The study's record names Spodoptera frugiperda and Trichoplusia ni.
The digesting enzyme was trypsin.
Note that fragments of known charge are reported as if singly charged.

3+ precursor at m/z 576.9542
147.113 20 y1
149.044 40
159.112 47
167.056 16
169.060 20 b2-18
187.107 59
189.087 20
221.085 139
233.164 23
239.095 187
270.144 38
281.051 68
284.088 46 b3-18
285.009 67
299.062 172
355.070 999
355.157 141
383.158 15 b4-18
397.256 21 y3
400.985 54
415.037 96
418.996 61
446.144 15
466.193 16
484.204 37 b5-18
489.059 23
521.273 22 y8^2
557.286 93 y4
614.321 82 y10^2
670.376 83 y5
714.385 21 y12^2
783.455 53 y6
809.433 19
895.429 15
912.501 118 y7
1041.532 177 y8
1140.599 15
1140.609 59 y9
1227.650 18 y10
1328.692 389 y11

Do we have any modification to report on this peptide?
Yes. Modification list: carbamidomethylation on C12.

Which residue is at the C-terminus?
Lysine (K)

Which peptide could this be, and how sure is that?
EGDVTSVEELLC(cam)HIK
Confidence in the match: very strong
Alternative assignments: nothing close